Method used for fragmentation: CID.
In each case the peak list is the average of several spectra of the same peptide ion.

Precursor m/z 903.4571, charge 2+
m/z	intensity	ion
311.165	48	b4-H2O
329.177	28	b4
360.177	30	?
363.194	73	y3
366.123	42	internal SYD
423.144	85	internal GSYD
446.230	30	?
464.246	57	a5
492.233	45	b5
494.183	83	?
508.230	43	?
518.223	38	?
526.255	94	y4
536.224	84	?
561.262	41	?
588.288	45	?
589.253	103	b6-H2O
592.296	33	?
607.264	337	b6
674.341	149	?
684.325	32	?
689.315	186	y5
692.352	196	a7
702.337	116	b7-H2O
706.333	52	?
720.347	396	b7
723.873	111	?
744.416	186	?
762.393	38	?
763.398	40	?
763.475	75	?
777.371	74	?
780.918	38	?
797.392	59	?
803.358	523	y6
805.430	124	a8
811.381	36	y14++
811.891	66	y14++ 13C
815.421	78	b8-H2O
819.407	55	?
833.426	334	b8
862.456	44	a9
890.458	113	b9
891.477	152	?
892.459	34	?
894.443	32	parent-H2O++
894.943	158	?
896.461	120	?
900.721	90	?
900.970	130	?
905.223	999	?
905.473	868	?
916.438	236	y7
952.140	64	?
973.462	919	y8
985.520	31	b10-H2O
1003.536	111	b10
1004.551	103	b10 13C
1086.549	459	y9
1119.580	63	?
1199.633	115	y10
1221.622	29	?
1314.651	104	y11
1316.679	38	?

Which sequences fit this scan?
1. LAGSYDILGINYYTSR (0.99)

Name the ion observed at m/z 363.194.
The peak at m/z 363.194 is assigned to y3, which represents the last 3 residues (TSR), charge 1+.

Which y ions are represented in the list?
y3, y4, y5, y6, y7, y8, y9, y10, y11 and y14.

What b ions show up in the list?
b4, b5, b6, b7, b8, b9 and b10.